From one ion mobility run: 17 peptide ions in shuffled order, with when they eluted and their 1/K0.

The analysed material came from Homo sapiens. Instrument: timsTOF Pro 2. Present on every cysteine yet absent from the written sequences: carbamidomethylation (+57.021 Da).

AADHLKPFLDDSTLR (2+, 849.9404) RT 56.8 min; 1/K0 = 1.101
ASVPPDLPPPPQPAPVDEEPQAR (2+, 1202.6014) RT 66.5 min; 1/K0 = 1.288
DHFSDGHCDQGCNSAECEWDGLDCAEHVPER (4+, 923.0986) RT 57.5 min; 1/K0 = 1.032
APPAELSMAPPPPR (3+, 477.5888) RT 56.7 min; 1/K0 = 0.871
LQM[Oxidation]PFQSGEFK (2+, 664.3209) RT 55.6 min; 1/K0 = 0.981
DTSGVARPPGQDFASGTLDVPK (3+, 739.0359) RT 62.6 min; 1/K0 = 1.010
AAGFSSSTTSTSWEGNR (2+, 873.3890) RT 47.5 min; 1/K0 = 1.085
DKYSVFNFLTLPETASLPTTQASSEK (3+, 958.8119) RT 98.3 min; 1/K0 = 1.049
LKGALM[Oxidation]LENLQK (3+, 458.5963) RT 50.9 min; 1/K0 = 0.750
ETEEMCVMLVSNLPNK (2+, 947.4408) RT 76.8 min; 1/K0 = 1.155
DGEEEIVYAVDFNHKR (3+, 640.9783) RT 61.3 min; 1/K0 = 0.917
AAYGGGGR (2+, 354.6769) RT 10.4 min; 1/K0 = 0.731
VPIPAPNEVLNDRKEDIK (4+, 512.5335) RT 58.5 min; 1/K0 = 0.822
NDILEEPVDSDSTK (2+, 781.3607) RT 54.1 min; 1/K0 = 1.039
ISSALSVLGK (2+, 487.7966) RT 58.7 min; 1/K0 = 0.858
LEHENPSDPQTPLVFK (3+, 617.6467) RT 56.0 min; 1/K0 = 0.862
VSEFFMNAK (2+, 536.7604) RT 56.9 min; 1/K0 = 0.887